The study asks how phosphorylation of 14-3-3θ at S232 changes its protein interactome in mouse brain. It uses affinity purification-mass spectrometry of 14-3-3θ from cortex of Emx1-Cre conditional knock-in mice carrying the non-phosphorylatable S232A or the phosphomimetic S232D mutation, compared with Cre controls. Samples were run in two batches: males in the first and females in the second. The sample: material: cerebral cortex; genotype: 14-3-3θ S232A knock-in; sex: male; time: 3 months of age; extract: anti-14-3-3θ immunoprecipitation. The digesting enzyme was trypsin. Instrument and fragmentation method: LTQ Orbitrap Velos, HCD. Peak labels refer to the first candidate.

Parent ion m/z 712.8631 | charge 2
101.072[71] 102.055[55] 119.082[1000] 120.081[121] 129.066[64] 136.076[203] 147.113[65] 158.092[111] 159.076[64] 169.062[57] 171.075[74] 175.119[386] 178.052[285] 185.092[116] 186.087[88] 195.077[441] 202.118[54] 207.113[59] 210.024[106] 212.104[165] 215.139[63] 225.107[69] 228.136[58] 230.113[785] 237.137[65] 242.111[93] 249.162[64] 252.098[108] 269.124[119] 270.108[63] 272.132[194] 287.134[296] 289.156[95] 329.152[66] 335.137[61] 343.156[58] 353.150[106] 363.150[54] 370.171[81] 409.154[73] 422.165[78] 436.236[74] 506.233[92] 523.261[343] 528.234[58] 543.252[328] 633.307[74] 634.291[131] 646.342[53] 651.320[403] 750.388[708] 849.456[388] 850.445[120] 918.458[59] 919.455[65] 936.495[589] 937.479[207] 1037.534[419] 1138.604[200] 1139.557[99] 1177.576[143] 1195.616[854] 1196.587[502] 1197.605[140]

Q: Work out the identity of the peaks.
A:
* 101.07 = immonium Q
* 120.08 = immonium F
* 158.09 = y1-NH3
* 159.08 = internal GT
* 175.12 = y1
* 186.09 = internal QG
* 202.12 = a2
* 212.10 = b2-H2O
* 228.14 = internal VQ
* 230.11 = b2
* 269.12 = b3-H2O
* 270.11 = b3-NH3
* 272.13 = y2-NH3
* 287.13 = b3
* 370.17 = b4-H2O
* 506.23 = y4-NH3
* 523.26 = y4
* 633.31 = y5-H2O
* 634.29 = y5-NH3
* 651.32 = y5
* 750.39 = y6
* 849.46 = y7
* 919.46 = y8-NH3
* 936.50 = y8
* 1037.53 = y9
* 1195.62 = y11

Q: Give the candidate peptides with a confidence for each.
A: TQGTTSVVQSFNR
Estimated confidence: 0.99

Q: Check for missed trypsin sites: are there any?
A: No missed cleavages.

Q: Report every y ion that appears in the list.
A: y1, y4, y5, y6, y7, y8, y9 and y11.

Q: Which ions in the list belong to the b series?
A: b2 and b3.